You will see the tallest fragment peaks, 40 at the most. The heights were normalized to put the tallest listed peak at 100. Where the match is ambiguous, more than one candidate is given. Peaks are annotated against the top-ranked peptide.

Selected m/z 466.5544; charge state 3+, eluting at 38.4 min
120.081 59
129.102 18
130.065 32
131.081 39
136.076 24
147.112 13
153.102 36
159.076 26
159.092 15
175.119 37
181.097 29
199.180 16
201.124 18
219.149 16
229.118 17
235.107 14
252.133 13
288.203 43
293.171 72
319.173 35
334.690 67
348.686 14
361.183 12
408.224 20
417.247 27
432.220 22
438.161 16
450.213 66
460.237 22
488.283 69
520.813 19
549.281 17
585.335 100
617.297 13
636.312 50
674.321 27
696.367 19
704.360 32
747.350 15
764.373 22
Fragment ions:
ion	m/z
y1 +R	175.12
y3 +GS	319.17
y4 +M	450.21
y5 +V	549.28
y6 +S	636.31
y7 +Q	764.37
y8^2 +V	432.22
b2 +SA	159.08
y7-NH3	747.35
a2	131.08
Candidate sequences:
1) SAMTSGVQSVMGSR 0.99
Monoisotopic mass: 1396.6439 Da; Precursor mass error: -1.8 ppm; Source protein: Perilipin-3 (Plin3, Q9DBG5); Residues: 171-184; Observed mass: 1396.641 Da

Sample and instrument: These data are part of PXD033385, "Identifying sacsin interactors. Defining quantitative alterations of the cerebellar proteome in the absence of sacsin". The study's record names Homo sapiens and Mus musculus. Sample details: strain: C57BL/6; material: cerebellum; genotype: wild type; extract: whole tissue lysate (8 M urea); method: Orbitrap Exploris 480. Peptides were produced with trypsin as the protease. The spectra were recorded with HCD fragmentation.